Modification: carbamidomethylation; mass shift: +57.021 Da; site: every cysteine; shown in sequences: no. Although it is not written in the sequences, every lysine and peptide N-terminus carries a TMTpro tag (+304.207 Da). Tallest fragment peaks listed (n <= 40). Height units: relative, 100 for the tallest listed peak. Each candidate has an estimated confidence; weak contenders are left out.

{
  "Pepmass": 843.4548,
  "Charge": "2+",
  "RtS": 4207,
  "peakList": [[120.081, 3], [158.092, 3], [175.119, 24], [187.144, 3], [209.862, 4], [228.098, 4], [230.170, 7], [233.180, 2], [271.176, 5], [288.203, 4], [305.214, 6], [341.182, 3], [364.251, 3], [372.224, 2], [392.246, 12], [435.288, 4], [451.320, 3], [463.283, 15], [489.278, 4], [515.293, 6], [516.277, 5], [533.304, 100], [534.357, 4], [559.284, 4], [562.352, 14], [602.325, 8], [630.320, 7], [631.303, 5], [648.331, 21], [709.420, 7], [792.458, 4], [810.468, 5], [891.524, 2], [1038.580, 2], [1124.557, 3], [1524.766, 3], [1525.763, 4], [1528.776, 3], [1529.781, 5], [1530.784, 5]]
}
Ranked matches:
  SAVFTVEN[Deamidated]GSTIR [near certain]
Modifications: deamidation on N8
Calculated mass: 1684.8957 Da
Mass error: -0.4 ppm
Observed mass: 1684.895 Da
Interpreted peaks:
- 175.119: y1
- 288.203: y2
- 533.304: y5
- 648.331: y6
- 1124.557: y10
- 392.246: b1
- 463.283: b2
- 562.352: b3
- 709.420: b4
- 810.468: b5
- 1038.580: b7
- 158.092: y1-17
- 271.176: y2-17
- 372.224: y3-17
- 515.293: y5-18
- 516.277: y5-17
- 630.320: y6-18
- 631.303: y6-17
- 792.458: b5-18
- 891.524: b6-18
- 364.251: a1
- 435.288: a2
- 534.357: a3
- 120.081: imm F
- 305.214: whole tag

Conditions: Species: Rattus norvegicus. Experimental condition: strain: Wistar (RjHan:WI), male; material: liver; fraction: 2. Proteins were subjected to digestion with trypsin. How were the spectra acquired? On Q Exactive HF, using HCD.